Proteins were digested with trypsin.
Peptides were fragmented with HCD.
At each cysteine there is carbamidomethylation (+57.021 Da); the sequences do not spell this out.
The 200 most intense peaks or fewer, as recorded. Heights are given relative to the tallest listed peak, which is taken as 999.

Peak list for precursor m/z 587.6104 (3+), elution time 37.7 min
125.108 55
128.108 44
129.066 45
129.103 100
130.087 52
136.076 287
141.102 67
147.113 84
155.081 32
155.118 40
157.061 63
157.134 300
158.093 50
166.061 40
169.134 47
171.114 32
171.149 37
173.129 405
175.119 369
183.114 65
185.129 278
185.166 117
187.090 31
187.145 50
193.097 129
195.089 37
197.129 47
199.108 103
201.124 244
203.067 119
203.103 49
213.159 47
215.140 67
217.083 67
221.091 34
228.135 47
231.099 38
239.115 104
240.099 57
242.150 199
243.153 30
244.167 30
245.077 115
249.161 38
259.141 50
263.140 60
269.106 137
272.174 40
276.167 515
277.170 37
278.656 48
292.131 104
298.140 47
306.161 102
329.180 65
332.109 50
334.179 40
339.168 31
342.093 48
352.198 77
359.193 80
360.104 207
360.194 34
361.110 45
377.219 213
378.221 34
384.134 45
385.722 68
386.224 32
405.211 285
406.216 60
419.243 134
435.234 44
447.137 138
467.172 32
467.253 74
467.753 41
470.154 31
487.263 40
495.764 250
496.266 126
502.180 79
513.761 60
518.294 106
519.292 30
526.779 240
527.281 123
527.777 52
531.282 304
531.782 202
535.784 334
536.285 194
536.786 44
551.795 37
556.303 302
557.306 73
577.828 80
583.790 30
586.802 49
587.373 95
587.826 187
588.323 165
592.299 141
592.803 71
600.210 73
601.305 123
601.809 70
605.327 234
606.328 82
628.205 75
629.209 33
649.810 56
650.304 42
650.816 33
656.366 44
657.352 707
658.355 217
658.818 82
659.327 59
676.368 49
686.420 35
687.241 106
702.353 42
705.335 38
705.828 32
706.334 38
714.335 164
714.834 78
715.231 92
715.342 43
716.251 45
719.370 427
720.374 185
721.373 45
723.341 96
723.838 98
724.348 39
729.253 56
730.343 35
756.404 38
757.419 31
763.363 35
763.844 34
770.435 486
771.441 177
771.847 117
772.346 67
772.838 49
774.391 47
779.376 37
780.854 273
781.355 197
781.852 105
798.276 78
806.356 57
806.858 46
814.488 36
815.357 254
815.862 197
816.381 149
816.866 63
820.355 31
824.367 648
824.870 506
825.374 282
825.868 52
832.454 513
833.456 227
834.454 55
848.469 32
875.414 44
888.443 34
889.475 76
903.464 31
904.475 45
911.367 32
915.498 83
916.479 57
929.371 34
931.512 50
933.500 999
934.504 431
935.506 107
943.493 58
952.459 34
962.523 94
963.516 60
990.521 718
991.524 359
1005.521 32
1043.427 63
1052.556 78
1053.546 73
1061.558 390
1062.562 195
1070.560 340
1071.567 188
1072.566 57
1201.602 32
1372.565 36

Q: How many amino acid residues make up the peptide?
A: It contains 15 residues.

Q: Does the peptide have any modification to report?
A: No.

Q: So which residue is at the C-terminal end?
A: Residue: arginine (R).

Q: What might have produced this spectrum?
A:
#1 LSDEDMHTLNSIETR (almost certain, 99%)

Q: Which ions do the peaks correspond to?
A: 158.093: y1-NH3, 173.129: a2, 175.119: y1, 183.114: b2-H2O, 187.145: internal TL-CO, 197.129: internal TL-H2O, 201.124: b2, 203.067: internal SD, 203.103: internal ET-CO, 215.140: internal TL, 217.083: internal DE-CO, 228.135: internal LN, 231.099: internal ET, 239.115: internal HT, 245.077: internal DE, 259.141: y2-NH3, 269.106: internal MH, 276.167: y2, 277.170: y2 M+1, 298.140: b3-H2O, 329.180: internal TLN, 332.109: internal SDE, 342.093: internal DED-H2O, 352.198: internal HTL, 360.104: internal DED, 361.110: internal DED M+1, 384.134: internal DMH, 405.211: y3, 406.216: y3 M+1, 447.137: internal SDED, 467.253: y8^2+, 467.753: y8^2+ M+1, 518.294: y4, 519.292: y4 M+1, 526.779: y9-H2O^2+, 527.281: y9-H2O^2+ M+1, 527.777: y9-H2O^2+ M+2, 535.784: y9^2+, 536.285: y9^2+ M+1, 536.786: y9^2+ M+2, 592.299: y10-H2O^2+, 592.803: y10-H2O^2+ M+1, 601.305: y10^2+, 601.809: y10^2+ M+1, 605.327: y5, 606.328: y5 M+1, 649.810: y11-H2O^2+, 658.818: y11^2+, 714.335: y12-H2O^2+, 714.834: y12-H2O^2+ M+1, 719.370: y6, 720.374: y6 M+1, 721.373: y6 M+2, 723.341: y12^2+, 723.838: y12^2+ M+1, 771.847: y13-H2O^2+, 772.346: y13-H2O^2+ M+1, 780.854: y13^2+, 781.355: y13^2+ M+1, 781.852: y13^2+ M+2, 815.357: y14-H2O^2+, 815.862: y14-H2O^2+ M+1, 824.367: y14^2+, 824.870: y14^2+ M+1, 825.374: y14^2+ M+2, 832.454: y7, 833.456: y7 M+1, 834.454: y7 M+2, 915.498: y8-H2O, 916.479: y8-NH3, 929.371: b8, 933.500: y8, 934.504: y8 M+1, 935.506: y8 M+2, 1052.556: y9-H2O, 1070.560: y9, 1071.567: y9 M+1, 1072.566: y9 M+2, 1201.602: y10

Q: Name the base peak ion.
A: Ion: y8. m/z: 933.500. Corresponds to the last 8 residues (TLNSIETR), charge 1+.